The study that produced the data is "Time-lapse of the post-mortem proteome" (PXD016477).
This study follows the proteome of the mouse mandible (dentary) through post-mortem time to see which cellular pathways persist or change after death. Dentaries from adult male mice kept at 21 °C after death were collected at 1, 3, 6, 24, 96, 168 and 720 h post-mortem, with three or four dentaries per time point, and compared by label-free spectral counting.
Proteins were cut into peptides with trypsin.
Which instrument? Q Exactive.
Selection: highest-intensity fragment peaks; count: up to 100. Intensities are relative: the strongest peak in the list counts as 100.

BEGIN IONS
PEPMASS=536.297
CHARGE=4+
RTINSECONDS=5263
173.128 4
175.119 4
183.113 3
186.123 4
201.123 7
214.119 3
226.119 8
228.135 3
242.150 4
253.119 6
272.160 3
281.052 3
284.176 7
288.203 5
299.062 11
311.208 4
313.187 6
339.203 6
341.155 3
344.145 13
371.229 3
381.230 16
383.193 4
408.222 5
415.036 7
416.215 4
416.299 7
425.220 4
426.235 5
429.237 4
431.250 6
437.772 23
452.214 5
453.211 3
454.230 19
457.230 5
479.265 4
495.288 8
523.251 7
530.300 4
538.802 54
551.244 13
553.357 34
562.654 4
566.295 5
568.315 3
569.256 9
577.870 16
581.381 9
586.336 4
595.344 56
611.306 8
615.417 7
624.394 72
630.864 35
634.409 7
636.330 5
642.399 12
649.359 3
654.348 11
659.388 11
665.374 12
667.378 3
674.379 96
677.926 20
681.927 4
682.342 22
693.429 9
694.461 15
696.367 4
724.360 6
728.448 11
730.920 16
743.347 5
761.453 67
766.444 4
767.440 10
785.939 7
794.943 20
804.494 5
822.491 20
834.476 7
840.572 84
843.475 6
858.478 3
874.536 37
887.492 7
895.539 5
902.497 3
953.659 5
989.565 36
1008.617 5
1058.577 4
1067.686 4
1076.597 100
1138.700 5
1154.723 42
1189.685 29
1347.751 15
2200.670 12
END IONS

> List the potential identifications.
* LDDLPGALSALSDLHAHKLR (confidence 99%)

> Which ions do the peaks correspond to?
175.119 is y1; 201.123 is a2; 226.119 is internal PGA; 242.150 is internal GAL; 272.160 is internal ALS; 288.203 is y2; 339.203 is internal LPGA; 344.145 is b3; 381.230 is y6^2+; 383.193 is internal DLPG; 416.299 is y3; 426.235 is internal PGALS; 429.237 is a4; 437.772 is y7^2+; 453.211 is internal SDLH; 457.230 is b4; 495.288 is y8^2+; 530.300 is y15^3+; 538.802 is y9^2+; 553.357 is y4; 562.654 is y16^3+; 586.336 is y10-H2O^2+; 595.344 is y10^2+; 611.306 is b6; 624.394 is y5; 630.864 is y11^2+; 654.348 is a7; 665.374 is y12-H2O^2+; 674.379 is y12^2+; 682.342 is b7; 730.920 is y13^2+; 761.453 is y6; 766.444 is y14^2+; 785.939 is y15-H2O^2+; 794.943 is y15^2+; 834.476 is y16-H2O^2+; 843.475 is y16^2+; 874.536 is y7; 989.565 is y8; 1058.577 is y9-H2O; 1076.597 is y9; 1189.685 is y10; 1347.751 is y12

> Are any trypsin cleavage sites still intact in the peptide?
The count is 1, after K18.

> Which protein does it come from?
Hemoglobin subunit alpha (Hba, P01942), residues 74 to 93; the same sequence is also encoded elsewhere (other genes: 7).

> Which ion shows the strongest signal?
m/z 1076.597 is identified as y9, representing the last 9 residues (SDLHAHKLR), charge 1+.